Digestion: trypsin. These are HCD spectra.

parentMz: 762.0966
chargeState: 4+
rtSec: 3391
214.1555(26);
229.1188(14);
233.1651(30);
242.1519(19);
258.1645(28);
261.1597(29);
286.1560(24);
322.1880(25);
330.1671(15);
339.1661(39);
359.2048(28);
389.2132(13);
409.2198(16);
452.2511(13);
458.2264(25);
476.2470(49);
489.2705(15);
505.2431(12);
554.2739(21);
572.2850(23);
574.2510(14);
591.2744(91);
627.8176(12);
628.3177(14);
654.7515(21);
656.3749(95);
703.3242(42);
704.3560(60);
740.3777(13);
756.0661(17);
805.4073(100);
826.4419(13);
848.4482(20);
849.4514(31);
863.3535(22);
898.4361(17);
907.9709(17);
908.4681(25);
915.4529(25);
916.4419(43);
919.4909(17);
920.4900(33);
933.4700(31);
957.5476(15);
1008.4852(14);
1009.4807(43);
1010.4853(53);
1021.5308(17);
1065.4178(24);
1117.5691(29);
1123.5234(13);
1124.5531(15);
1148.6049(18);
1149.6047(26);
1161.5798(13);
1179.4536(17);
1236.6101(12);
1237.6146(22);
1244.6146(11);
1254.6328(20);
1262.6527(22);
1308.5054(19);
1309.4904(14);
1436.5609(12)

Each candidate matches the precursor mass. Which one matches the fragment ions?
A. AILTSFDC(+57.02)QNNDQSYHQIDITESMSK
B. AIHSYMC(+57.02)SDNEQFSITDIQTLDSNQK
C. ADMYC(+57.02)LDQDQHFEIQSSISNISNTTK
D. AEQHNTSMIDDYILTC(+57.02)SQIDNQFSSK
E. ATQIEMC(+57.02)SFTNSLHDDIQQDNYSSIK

Answer: B
Count the b and y ions that match: 0 for A, 17 for B, 2 for C, 0 for D and 0 for E.

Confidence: 0.99
Explained peaks: {"389.2132": "y3", "476.2470": "y4", "591.2744": "y5", "704.3560": "y6", "805.4073": "y7", "933.4700": "y8", "1161.5798": "y10", "322.1880": "b3", "409.2198": "b4", "572.2850": "b5", "703.3242": "b6", "863.3535": "b7", "1065.4178": "b9", "1179.4536": "b10", "1308.5054": "b11", "654.7515": "b11^2", "1436.5609": "b12", "574.2510": "y5-17", "915.4529": "y8-18", "916.4419": "y8-17", "458.2264": "y8-18^2", "1244.6146": "y11-18", "554.2739": "b5-18", "214.1555": "int. IQ-28", "229.1188": "int. DI", "242.1519": "int. IQ", "330.1671": "int. ITD"}